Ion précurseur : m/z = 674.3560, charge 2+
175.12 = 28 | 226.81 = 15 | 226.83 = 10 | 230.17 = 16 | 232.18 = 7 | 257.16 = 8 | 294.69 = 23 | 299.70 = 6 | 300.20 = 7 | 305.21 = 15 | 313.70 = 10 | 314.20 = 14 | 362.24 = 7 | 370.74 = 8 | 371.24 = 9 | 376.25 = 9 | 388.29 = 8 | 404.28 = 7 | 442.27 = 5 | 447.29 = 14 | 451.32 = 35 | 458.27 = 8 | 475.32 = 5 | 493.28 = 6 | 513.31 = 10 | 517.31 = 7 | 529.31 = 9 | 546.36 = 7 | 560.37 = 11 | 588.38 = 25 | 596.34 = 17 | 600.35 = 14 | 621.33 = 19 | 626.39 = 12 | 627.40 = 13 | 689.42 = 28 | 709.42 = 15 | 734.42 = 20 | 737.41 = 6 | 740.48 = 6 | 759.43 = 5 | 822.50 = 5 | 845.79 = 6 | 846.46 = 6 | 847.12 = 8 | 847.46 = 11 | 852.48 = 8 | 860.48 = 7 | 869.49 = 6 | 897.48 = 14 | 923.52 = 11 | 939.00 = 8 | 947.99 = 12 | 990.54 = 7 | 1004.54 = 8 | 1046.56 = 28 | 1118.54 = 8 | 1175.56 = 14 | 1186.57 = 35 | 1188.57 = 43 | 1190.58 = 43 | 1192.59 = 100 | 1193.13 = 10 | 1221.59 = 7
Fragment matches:
y1 +R	175.12
b1 +(tmtpro)-G	362.24
b2 +M	493.28
b3 +Q	621.33
b4 +L	734.42
b5 +Y	897.48
a5	869.49
intact tag	305.21
Suggested sequence: (tmtpro)-GMQLYFER
Confidence in the match: 0.90
Calculated mass: 1346.6977 Da; Error: -0.2 ppm; Matched intensity: 13%; Cleavages seen: 6 of 7; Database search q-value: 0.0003; Stretches of unproven order: F6-E7

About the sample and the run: Proteins were proteolysed with trypsin. Mass spectrometer: Orbitrap Fusion Lumos.